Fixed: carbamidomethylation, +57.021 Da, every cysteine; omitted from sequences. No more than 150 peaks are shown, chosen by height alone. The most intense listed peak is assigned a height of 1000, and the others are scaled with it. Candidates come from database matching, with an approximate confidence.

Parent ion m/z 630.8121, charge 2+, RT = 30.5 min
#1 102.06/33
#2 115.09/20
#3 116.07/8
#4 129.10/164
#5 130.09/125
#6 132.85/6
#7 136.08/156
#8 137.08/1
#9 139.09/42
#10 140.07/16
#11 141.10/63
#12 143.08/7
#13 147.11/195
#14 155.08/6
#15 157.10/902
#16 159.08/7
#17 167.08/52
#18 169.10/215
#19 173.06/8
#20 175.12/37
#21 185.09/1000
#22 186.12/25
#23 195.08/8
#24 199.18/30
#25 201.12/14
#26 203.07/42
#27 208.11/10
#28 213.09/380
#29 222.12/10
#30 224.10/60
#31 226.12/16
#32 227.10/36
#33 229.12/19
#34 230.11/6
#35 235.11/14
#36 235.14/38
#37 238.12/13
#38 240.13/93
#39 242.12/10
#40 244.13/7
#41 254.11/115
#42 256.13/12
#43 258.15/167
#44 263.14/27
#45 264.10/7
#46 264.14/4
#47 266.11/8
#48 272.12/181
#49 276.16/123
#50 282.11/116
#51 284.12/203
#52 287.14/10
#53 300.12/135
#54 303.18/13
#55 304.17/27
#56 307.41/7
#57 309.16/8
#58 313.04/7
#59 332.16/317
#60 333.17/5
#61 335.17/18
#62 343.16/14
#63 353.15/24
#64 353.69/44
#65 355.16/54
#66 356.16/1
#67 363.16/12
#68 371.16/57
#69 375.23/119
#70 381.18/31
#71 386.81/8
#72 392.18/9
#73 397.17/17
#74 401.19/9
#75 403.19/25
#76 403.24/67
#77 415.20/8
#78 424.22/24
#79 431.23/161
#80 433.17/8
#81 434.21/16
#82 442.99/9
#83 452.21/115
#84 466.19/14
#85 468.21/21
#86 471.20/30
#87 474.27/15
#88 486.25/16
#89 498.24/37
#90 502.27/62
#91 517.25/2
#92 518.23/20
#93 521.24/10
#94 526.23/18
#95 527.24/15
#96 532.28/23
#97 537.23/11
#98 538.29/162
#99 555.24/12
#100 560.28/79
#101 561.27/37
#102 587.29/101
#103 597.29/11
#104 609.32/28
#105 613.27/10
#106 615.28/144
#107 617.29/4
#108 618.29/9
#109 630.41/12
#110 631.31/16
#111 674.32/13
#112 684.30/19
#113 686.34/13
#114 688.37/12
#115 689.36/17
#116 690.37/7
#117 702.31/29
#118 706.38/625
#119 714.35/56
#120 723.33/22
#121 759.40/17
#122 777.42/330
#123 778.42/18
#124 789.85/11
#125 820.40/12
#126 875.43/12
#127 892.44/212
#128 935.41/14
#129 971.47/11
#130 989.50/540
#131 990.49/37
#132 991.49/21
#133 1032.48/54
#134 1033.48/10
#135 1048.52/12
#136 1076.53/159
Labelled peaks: 147.11 (y1+), 276.16 (y2+), 375.23 (y3+), 538.29 (y4+), 609.32 (y5+), 706.38 (y6+), 353.69 (y6++), 777.42 (y7+), 892.44 (y8+), 989.50 (y9+), 1076.53 (y10+), 185.09 (b2+), 272.12 (b3+), 555.24 (b6+), 723.33 (b8+), 129.10 (y1-H2O+), 130.09 (y1-NH3+), 258.15 (y2-H2O+), 688.37 (y6-H2O+), 689.36 (y6-NH3+), 759.40 (y7-H2O+), 875.43 (y8-NH3+), 486.25 (y9-H2O++), 167.08 (b2-H2O+), 254.11 (b3-H2O+), 466.19 (b5-H2O+), 537.23 (b6-H2O+), 157.10 (a2+), 244.13 (a3+), 141.10 (AP-CO internal), 169.10 (AP internal), 201.12 (VE-CO internal), 213.09 (PD internal), 229.12 (VE internal), 235.11 (AY internal), 235.14 (YV-CO internal), 240.13 (APA internal), 263.14 (YV internal), 282.11 (SPD-H2O internal), 284.12 (PDA internal), 300.12 (SPD internal), 332.16 (PAY internal), 355.16 (DAPA internal), 371.16 (SPDA internal), 381.18 (PDAP internal), 392.18 (YVE internal), 397.17 (PSPD internal), 431.23 (PAYV internal), 452.21 (PDAPA internal), 468.21 (PSPDA internal), 560.28 (PAYVE internal), 615.28 (PDAPAY internal), 102.06 (immonium E), 136.08 (immonium Y), 137.08 (immonium Y isotope), 333.17 (PAY internal isotope), 356.16 (DAPA internal isotope), 778.42 (y7+ isotope)
Call: SPSPDAPAYVEK
Certainty: almost certain, 99%
Also possible: nothing close
Modified residues: none
Share of listed intensity explained: 84%
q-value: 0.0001
Precursor neutral mass: 1259.610 Da
Residues the ladder does not order: S1-P2

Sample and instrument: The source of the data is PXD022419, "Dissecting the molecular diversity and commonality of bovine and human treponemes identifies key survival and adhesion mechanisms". Protease for the digest: trypsin. Data acquired on Q Exactive.